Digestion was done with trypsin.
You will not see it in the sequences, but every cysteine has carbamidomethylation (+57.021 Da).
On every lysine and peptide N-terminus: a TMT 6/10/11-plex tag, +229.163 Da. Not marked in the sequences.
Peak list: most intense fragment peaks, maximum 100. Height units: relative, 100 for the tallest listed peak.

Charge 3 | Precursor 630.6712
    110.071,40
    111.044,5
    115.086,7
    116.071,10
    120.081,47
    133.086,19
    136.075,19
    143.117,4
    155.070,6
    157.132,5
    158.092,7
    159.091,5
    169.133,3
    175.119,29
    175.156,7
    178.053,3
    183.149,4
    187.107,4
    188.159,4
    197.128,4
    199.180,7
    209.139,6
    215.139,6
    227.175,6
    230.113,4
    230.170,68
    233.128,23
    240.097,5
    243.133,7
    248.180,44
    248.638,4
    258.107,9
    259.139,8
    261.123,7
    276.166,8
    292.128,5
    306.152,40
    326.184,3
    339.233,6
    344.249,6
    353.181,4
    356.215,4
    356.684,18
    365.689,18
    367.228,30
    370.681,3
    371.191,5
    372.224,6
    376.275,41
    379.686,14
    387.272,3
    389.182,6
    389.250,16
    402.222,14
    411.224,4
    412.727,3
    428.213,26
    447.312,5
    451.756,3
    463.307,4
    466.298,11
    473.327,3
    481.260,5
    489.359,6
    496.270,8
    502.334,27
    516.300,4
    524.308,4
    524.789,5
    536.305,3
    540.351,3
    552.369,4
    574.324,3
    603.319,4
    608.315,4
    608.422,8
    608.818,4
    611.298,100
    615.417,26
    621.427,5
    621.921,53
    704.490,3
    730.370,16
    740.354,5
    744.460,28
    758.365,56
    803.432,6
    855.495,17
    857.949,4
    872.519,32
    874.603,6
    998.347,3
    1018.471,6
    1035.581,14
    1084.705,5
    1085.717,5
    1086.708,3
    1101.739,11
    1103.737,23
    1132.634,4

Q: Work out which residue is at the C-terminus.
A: Arginine (R)

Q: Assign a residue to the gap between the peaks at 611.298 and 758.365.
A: The gap is 147.067, which matches phenylalanine (F), residue mass 147.068.

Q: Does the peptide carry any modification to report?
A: No, none to report.

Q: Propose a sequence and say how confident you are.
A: HEDFPYQEILLTR
How sure: 0.99

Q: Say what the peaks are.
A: y1 175.119, y2 276.166, y3 389.250, y4 502.334, y5 615.417, y6 744.460, y7 872.519, y8 1035.581, y9 1132.634, b1 367.228, b2 496.270, b2^2 248.638, b3 611.298, b3^2 306.152, b4 758.365, b4^2 379.686, b5^2 428.213, y1-17 158.092, y2-17 259.139, y3-17 372.224, y7-17 855.495, b4-18 740.354, b4-18^2 370.681, a1 339.233, a4 730.370, internal LT-18 197.128, internal IL-28 199.180, internal LT 215.139, internal IL 227.175, internal QE-28 230.113, internal PY-28 233.128, internal QE-18 240.097, internal EI 243.133, internal QE 258.107, internal PY 261.123, internal YQ 292.128, internal QEI-18 353.181, internal EIL 356.215, internal QEI 371.191, internal PYQ 389.182, immonium H 110.071, immonium F 120.081, immonium Y 136.075, whole tag 230.170

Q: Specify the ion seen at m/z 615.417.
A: That peak, m/z 615.417, is y5: the last 5 residues (ILLTR), charge 1+.

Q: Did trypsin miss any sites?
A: There are none.

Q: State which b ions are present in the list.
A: b1, b2, b3, b4 and b5.

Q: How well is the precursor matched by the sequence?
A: From the calculated m/z, 630.6701, an error of +1.7 ppm follows.